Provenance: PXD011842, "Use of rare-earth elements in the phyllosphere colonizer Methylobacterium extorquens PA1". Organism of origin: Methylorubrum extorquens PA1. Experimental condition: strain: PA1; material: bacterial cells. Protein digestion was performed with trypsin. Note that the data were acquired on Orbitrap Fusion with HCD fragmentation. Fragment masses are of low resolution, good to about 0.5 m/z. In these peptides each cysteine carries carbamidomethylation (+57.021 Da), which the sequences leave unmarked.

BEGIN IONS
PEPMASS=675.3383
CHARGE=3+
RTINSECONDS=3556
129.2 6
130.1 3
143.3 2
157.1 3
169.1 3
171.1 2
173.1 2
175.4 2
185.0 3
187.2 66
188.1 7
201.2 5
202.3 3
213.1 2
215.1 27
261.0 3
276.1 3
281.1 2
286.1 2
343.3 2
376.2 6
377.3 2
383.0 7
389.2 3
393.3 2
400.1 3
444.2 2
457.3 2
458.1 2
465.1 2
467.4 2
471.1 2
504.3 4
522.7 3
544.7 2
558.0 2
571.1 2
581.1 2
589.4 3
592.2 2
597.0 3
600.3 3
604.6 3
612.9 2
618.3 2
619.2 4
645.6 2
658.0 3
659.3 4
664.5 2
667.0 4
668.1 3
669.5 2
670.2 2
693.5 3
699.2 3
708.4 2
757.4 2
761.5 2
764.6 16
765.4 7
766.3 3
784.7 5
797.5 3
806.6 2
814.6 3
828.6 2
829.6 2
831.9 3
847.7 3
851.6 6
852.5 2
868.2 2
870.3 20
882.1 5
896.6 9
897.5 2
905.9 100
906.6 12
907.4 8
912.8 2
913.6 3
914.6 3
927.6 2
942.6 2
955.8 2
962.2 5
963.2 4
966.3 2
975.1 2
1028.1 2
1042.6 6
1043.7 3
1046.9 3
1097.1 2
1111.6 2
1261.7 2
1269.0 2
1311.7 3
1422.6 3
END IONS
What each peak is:
  276.1 y2 +EK
  389.2 y3 +L
  504.3 y4 +D
  764.6 y6 +PY
  851.6 y7 +S
  1311.7 y11
  870.3 y15(2+)
  905.9 y16(2+) +A
  962.2 y17(2+) +L
  215.1 b2 +TL
  286.1 b3 +A
  814.6 b8
  913.6 b9 +V
  1042.6 b10 +E
  129.2 y1-H2O
  797.5 b8-NH3
  187.2 a2
  896.6 y16-H2O(2+) or b9-NH3
  765.4 y6+i
  852.5 y7+i
  1043.7 b10+i
Best hit: TLAGDRVTVEMSPYDLEK - very strong, 99%
Mods: none
Bond coverage: 12 of 17
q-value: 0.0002
Species: Methylorubrum extorquens
Observed mass: 2022.993 Da
Residues whose order the peaks leave open: G4-V7, P13-Y14, E17-K18